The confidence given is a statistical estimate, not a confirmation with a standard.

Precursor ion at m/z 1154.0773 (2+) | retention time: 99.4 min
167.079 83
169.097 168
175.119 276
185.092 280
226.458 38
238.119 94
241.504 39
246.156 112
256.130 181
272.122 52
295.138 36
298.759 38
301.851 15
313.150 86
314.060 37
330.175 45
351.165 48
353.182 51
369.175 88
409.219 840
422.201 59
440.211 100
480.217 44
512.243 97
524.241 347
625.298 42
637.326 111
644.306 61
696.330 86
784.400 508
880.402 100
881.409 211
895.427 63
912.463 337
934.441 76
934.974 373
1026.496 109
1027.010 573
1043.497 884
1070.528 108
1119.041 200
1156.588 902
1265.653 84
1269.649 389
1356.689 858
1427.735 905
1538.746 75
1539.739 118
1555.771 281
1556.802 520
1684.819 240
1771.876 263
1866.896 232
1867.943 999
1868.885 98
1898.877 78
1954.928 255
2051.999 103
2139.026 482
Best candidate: APSPSPSQQASLLMQFIDYAR
P(correct): 0.99
Chemical formula: C102H159N27O32S
Calculated mass: 2306.1365 Da
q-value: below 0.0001
Protein match: Uncharacterized protein (SMACR_05172, A0A8S8ZQX4)
Organism: Sordaria macrospora
Neutral mass: 2306.140 Da
Order not fixed by the main ion series: A1-P2, P6-Q8
Matched peaks: 175.12 y1 | 246.16 y2 | 409.22 y3 | 524.24 y4 | 637.33 y5 | 784.40 y6 | 912.46 y7 | 1043.50 y8 | 1156.59 y9 | 1269.65 y10 | 1356.69 y11 | 1427.74 y12 | 1555.77 y13 | 1867.94 y16 | 2052.00 y18 | 1026.50 y18 2+ | 2139.03 y19 | 169.10 b2 | 256.13 b3 | 353.18 b4 | 440.21 b5 | 880.40 b9 | 895.43 y7-NH3 | 1538.75 y13-NH3 | 238.12 b3-H2O | 422.20 b5-H2O | 934.44 b10-NH3 | 185.09 internal PS | 272.12 internal SPS | 295.14 internal PSQ-H2O | 313.15 internal PSQ | 369.18 internal PSPS | 512.24 internal PSQQA | 625.30 internal PSPSQQ | 1539.74 y13-NH3 iso1

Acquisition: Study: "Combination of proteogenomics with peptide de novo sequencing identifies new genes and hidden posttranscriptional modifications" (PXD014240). Material from Sordaria macrospora was analysed. Conditions of this sample: strain: R19027 (wild type); genotype: wild type; genome: PRJNA391581; material: mycelium; time: 7 days; medium: BMM liquid medium; method: trypsin digestion, pH 8. Protease for the digest: trypsin.